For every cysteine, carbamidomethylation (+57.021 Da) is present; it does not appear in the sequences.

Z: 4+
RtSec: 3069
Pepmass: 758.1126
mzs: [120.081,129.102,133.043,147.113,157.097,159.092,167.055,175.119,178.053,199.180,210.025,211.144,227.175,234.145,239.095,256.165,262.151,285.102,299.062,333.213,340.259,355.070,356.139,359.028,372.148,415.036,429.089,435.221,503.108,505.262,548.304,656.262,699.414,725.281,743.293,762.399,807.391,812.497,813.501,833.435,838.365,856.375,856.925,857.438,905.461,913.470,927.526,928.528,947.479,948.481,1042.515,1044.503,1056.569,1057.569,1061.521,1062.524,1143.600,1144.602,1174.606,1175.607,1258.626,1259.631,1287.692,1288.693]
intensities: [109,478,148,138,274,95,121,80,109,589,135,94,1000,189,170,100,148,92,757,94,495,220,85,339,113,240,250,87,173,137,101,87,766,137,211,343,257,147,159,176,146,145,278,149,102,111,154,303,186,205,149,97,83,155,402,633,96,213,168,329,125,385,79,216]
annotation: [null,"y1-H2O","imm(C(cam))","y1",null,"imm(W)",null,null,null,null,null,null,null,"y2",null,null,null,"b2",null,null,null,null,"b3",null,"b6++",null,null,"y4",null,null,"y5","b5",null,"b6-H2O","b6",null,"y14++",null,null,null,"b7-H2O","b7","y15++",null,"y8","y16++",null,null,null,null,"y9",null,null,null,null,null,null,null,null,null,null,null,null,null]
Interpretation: M[+15.9949]HAWNSICSTLVTNENLHELDLSNSK
Probability: 99%
Mods: oxidation on M1
Backbone bonds with an ion: 14 of 25
Protein: NACHT, LRR and PYD domains-containing protein 13 (NLRP13, Q86W25)
Residues: 712-737
Organism: Homo sapiens
Measured neutral mass: 3028.421 Da
Residues the ladder does not order: M1-H2, W4-N5, C8-T10, T13-L17, E19-D21, S23-N24
Probably co-isolated: LLLINNAGSLGDVSK, charge 2, m/z 757.44; its peaks: b2 227.175, y3 333.213, b3 340.259, y5 505.262, y8 762.399, y9 833.435, y10 947.479, y11 1061.521, y12 1174.606, y13 1287.692

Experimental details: Taxonomy: Homo sapiens. Sample conditions: material: oocyte (single cell); time: metaphase II; treatment: in vivo maturation. Enzymatic digestion was performed using trypsin. These are HCD spectra acquired on Q Exactive HF.